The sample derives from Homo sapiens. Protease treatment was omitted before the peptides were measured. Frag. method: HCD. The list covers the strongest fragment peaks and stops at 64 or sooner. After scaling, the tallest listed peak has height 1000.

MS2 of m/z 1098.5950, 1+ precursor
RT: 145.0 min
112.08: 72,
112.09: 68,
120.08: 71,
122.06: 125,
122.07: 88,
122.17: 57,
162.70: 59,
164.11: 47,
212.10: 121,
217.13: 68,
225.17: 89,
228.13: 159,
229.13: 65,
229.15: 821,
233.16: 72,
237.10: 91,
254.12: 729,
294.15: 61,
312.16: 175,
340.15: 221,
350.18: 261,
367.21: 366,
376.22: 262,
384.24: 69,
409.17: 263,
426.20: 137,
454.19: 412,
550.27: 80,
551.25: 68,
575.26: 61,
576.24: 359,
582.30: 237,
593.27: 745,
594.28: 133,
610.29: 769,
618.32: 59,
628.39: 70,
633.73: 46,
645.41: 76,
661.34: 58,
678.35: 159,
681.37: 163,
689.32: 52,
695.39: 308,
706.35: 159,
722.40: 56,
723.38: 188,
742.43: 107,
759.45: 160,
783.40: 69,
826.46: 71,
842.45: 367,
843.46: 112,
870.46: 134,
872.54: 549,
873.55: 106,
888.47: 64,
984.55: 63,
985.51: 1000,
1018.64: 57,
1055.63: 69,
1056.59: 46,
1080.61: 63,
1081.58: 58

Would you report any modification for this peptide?
Yes, it has cyclisation to pyroglutamate on the N-terminus.

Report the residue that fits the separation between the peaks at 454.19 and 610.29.
Observed difference: 156.10. Matching residue: arginine (R). Residue mass: 156.10.

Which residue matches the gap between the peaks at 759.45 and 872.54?
The spacing comes out at 113.09. That corresponds to leucine or isoleucine (L/I), residue mass 113.08.

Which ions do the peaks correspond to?
  229.15 y2
  376.22 y3
  645.41 y5
  759.45 y6
  872.54 y7
  340.15 b3
  454.19 b4
  610.29 b5
  723.38 b6
  628.39 y5-NH3
  593.27 b5-NH3
  706.35 b6-NH3
  312.16 a3
  426.20 a4
  582.30 a5
  695.39 a6
  228.13 int(LN)
  384.24 int(LNR)
  112.09 imm. R-NH3
  120.08 imm. F

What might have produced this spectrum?
(pyro)-QDLNRIFPL
Match confidence: 0.99

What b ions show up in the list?
b3, b4, b5 and b6.